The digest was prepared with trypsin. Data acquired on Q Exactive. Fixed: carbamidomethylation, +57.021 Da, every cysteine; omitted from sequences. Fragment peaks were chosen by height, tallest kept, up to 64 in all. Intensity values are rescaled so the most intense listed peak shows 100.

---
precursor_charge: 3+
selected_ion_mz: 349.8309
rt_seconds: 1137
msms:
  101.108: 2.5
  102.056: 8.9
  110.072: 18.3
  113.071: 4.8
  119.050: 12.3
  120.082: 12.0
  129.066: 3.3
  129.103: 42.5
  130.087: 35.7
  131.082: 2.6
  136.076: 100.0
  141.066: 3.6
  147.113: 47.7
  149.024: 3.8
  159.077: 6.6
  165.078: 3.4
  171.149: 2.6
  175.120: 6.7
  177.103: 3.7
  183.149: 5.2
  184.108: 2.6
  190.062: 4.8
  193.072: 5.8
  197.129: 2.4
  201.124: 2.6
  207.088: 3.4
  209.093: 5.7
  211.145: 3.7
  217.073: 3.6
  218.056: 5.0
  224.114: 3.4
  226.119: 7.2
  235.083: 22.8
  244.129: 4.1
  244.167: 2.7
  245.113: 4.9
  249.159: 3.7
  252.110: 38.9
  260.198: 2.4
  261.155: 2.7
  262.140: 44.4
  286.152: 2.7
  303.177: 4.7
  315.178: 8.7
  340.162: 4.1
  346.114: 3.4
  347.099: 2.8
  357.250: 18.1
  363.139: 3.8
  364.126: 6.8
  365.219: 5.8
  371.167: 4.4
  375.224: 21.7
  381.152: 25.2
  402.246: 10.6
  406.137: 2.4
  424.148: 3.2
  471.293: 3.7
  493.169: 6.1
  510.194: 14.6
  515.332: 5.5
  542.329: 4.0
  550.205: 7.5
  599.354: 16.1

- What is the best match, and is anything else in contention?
  NHEEYLDK, probability 99%

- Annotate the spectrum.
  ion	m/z
imm(K)	101.108
imm(E)	102.056
imm(H)	110.072
y1-18	129.103
y1-17	130.087
imm(Y)	136.076
y1	147.113
a2	224.114
b2-17	235.083
y2-18	244.129
y2-17	245.113
b2	252.110
y2	262.140
b3-18	363.139
b3-17	364.126
y3	375.224
b3	381.152
b4-17	493.169
b4	510.194
Likely co-fragmented peptide: TGANPLK, charge 2, m/z 350.70; its peaks: b2 159.077, y2 260.198, y3 357.250, y4 471.293, y5 542.329, y6 599.354